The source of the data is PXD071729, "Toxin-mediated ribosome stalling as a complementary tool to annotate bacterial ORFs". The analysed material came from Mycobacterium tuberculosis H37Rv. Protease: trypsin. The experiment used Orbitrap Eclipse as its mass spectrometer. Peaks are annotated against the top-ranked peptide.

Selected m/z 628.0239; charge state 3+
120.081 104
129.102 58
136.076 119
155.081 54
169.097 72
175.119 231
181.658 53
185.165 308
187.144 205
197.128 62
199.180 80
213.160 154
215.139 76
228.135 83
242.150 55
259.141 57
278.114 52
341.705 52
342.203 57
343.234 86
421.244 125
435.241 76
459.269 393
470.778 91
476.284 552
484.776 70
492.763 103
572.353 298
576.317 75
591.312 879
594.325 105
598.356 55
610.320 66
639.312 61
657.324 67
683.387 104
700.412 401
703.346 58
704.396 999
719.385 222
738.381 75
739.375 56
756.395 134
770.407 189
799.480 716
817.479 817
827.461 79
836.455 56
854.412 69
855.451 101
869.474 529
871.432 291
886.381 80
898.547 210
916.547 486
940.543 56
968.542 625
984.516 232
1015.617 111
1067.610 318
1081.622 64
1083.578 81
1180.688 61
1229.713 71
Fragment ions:
175.119  y1 +R
459.269  y4 +GNL
572.353  y5 +L
700.412  y6 +Q
799.480  y7 +V
898.547  y8 +V
169.097  b2 +PA
594.325  b7
871.432  b9 +YN
984.516  b10 +L
1083.578  b11 +V
683.387  y6-17
576.317  b7-18
739.375  b8-18
854.412  b9-17
242.150  int AIG
136.076  imm(Y)
Best match: PAIGPGTYNLVVQLGNLR
Match confidence: very strong, 99%
Mods: none; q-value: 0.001; Source protein: Probable conserved membrane protein (Rv3587c, O53572); Protein positions: 211-228; Precursor neutral mass: 1881.050 Da; Residues whose order the peaks leave open: P1-A2, I3-T7, Y8-N9, G15-L17